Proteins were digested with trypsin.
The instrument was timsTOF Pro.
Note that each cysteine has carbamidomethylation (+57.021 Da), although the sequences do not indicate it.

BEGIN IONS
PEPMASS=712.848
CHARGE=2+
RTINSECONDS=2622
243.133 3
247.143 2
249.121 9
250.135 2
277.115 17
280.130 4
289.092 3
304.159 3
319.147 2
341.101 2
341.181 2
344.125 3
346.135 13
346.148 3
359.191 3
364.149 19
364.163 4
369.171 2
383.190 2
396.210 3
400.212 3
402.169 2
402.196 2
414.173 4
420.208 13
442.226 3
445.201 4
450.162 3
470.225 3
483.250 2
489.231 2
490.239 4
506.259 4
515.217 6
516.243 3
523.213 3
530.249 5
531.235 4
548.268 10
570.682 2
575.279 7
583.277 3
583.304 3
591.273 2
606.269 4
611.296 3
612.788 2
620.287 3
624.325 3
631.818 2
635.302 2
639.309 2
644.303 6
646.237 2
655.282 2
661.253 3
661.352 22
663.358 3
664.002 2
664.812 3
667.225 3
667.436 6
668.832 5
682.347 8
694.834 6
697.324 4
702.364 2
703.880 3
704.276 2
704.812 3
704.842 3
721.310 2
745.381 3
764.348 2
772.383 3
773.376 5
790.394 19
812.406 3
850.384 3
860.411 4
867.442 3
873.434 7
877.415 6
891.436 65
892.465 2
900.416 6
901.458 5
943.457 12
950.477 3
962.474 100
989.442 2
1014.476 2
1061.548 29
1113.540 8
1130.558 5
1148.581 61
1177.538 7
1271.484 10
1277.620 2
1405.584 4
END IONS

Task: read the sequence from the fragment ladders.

Precursor at m/z 712.848 and 2+, hence neutral mass 1423.681 Da.

y series (read from the C-terminus; start 19.018, water plus a proton):
y? 420.208: +401.190 = an unread stretch
y? 548.268: +128.060 = Q
y? 661.352: +113.084 = L/I
y? 790.394: +129.042 = E
y? 891.436: +101.042 = T
y? 962.474: +71.038 = A
y? 1061.548: +99.074 = V
y? 1148.581: +87.033 = S
y? 1277.620: +129.039 = E
Between the last y ion and the whole peptide (MH+): 147.07 = F

b fragments, read from the N-terminus, starting with one proton (1.007):
b2 277.115: +276.108 = a gap that fits E + F (order open)
b3 364.149: +87.034 = S
b? 635.302: +271.153 = an unread stretch
b? 764.348: +129.046 = E
b? 877.415: +113.067 = L/I
b? 1177.538: +300.123 = a gap that fits H + Y, or N + W (order open)
Between the last b ion and the whole peptide (MH+ - H2O): 229.14 = a gap that fits K + T (order open)

The complement of y 420.208 lies 172.05 from b 1177.538: a gap that fits D + G (order open)

The steps fix FESVATELQ<172.05><229.14>, where a mass stands for residues that they leave open. L stands for leucine or isoleucine, which have the same mass.

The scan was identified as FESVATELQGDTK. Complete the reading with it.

GD accounts for the 172.05 gap (calc. 172.048).
TK accounts for the 229.14 gap (calc. 229.143).
Total: 1423.683 Da calculated, 1423.681 Da from the precursor.

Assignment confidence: 99%
Marked peaks: 420.208 is y4 | 548.268 is y5 | 661.352 is y6 | 790.394 is y7 | 891.436 is y8 | 962.474 is y9 | 1061.548 is y10 | 1148.581 is y11 | 1277.620 is y12 | 639.309 is y12++ | 277.115 is b2 | 364.149 is b3 | 635.302 is b6 | 764.348 is b7 | 877.415 is b8 | 1177.538 is b11 | 402.196 is y4-H2O | 530.249 is y5-H2O | 531.235 is y5-NH3 | 772.383 is y7-H2O | 773.376 is y7-NH3 | 873.434 is y8-H2O | 1130.558 is y11-H2O | 346.135 is b3-H2O | 445.201 is b4-H2O | 516.243 is b5-H2O | 249.121 is a2 | 243.133 is int. EL | 359.191 is int. SVAT